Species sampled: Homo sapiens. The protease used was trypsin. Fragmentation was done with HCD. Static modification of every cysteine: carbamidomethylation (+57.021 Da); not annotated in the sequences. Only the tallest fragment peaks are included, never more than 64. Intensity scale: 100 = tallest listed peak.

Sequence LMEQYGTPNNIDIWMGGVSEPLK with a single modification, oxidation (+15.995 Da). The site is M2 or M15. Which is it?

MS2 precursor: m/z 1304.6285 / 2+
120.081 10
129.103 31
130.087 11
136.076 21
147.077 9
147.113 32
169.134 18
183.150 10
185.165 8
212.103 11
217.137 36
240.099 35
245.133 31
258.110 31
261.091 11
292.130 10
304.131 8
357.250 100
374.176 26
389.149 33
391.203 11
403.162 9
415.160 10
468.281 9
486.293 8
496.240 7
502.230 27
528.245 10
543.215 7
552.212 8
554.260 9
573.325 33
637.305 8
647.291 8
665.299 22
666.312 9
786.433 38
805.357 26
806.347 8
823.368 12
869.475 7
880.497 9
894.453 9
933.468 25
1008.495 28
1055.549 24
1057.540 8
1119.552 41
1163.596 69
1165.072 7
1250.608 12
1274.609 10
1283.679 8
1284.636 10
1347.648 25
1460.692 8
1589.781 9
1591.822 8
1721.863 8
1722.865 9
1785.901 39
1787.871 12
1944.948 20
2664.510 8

A fit to b2+ at 245.133, y10+ at 1119.552 and y16+ at 1785.901 is obtained with M15 and not with M2. Position of the modification: M15. Written out: LMEQYGTPNNIDIWM[Oxidation]GGVSEPLK.

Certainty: confident, 99%
Peak assignments: 357.250 is y3+; 1119.552 is y10+; 1785.901 is y16+; 786.433 is y8+; 217.137 is a2+; 240.099 is int. EQ-H2O; 389.149 is int. MEQ; 573.325 is y5+; 147.113 is y1+; 245.133 is b2+; 258.110 is int. EQ; 129.103 is y1-H2O+; 502.230 is b4+; 805.357 is b7-H2O+; 374.176 is b3+; 933.468 is y9+; 1347.648 is y12+; 1055.549 is y10-CH4SO+; 665.299 is b5+; 136.076 is imm Y; 823.368 is b7+; 212.103 is int. PN; 130.087 is y1-NH3+; 261.091 is int. ME; 292.130 is int. QY; 554.260 is int. PNNID; 468.281 is y4-H2O+; 552.212 is int. MEQY; 486.293 is y4+; 637.305 is a5+; 647.291 is b5-H2O+; 806.347 is b7-NH3+; 869.475 is y9-CH4SO+